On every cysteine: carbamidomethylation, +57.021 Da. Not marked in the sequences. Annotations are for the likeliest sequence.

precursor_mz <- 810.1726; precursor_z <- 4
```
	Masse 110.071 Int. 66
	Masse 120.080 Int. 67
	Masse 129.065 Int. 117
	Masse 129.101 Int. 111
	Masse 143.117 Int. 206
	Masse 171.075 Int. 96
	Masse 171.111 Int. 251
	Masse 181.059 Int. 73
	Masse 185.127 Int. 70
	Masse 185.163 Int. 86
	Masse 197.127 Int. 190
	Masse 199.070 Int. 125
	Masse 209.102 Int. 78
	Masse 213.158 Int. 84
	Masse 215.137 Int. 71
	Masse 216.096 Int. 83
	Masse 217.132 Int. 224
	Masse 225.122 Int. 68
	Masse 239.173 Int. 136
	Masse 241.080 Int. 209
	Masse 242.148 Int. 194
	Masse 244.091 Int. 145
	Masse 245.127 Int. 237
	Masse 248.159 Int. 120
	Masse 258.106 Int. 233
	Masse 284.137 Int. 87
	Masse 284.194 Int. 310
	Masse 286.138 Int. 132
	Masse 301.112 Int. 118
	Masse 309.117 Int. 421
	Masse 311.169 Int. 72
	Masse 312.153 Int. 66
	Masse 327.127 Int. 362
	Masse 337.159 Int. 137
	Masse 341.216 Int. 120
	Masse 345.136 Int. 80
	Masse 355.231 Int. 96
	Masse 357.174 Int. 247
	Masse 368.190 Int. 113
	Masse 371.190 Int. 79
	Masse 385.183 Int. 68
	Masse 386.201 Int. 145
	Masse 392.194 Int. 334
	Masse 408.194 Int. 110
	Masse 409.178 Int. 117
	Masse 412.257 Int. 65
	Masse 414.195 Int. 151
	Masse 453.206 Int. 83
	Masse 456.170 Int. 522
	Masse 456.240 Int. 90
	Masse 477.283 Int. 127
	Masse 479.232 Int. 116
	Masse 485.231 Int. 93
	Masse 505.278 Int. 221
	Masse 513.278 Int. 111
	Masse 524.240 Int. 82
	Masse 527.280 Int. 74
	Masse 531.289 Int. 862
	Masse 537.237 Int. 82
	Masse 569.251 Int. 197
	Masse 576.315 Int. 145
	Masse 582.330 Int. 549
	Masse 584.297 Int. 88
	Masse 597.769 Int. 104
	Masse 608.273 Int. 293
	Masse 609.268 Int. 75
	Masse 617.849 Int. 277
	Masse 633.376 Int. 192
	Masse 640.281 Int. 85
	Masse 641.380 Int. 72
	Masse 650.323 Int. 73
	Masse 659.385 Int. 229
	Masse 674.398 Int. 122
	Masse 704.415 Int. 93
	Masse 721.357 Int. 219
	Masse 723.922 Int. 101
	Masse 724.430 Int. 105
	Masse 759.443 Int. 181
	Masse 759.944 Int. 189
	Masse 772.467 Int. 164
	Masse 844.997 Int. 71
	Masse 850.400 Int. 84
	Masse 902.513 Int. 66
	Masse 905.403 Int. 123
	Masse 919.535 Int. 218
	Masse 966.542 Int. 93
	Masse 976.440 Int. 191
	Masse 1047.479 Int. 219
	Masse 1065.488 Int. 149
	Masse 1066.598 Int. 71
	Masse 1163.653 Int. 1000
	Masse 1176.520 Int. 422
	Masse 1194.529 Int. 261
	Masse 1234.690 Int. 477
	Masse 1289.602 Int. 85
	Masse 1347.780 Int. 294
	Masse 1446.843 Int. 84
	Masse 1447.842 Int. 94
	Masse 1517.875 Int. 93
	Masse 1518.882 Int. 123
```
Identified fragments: 1163.653 [y9]; 531.289 [y4]; 582.330 [y9++]; 456.170 [b4-H2O]; 1234.690 [y10]; 1176.520 [b11-H2O]; 327.127 [b3-H2O]; 392.194 [int(PFF)]; 284.194 [int(IAV)]; 1347.780 [y11]; 617.849 [y10++]; 1194.529 [b11]; 171.111 [int(IG)]; 357.174 [int(IGAD)]; 245.127 [int(PF)]; 258.106 [int(QE)]; 659.385 [y5]; 217.132 [int(PF-CO)]; 505.278 [int(PFFL)]; 1047.479 [b10-H2O]; 919.535 [y7]; 143.117 [int(IG-CO)]; 569.251 [b5-H2O]; 242.148 [int(IGA)]; 633.376 [int(PFFLK)]; 976.440 [b9-H2O]; 759.944 [y13++ isotope]; 759.443 [y13++]; 772.467 [y6]; 1065.488 [b10]; 244.091 [int(GAD)]; 337.159 [int(AQH)]; 286.138 [int(DGI)]; 199.070 [b2-H2O]; 1518.882 [y13 isotope]; 905.403 [b8-H2O]; 248.159 [y2]; 341.216 [int(GIAV)]; 301.112 [int(GADG)]; 129.065 [int(GA)]; 409.178 [int(HAAE)]; 129.101 [y1-H2O]; 513.278 [y4-H2O]; 408.194 [int(AQHA)]; 724.430 [y12++ isotope]; 597.769 [b11++]; 723.922 [y12++]; 355.231 [int(AVIA)]; 1447.842 [y12 isotope]; 1517.875 [y13]; 284.137 [int(PW)]; 185.163 [int(VI-CO)]; 1289.602 [b12-H2O]; 1446.843 [y12]; 213.158 [int(VI)]; 453.206 [b8-H2O++]; 216.096 [int(SQ)]; 524.240 [b10-H2O++]; 345.136 [b3]; 371.190 [int(QEL)]; 209.102 [int(HA)]; 1066.598 [y8]; 185.127 [int(LA)]; 385.183 [int(PWT)]; 120.080 [imm(F)]; 902.513 [y7-NH3]; 110.071 [imm(H)]
Sequences that fit:
1) ESQELAQHAAEIGADGIAVIAPFFLKPWTK	probable
Elemental formula: C150H229N37O43; Mass error: -7.9 ppm; Share of listed intensity explained: 77%; Protein: N-acetylneuraminate lyase (NPL, Q9BXD5); Residues: 92-121; Taxon: Homo sapiens

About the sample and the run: Biological source: Homo sapiens. Peptides were generated by digestion with trypsin. How were the ions fragmented? By HCD.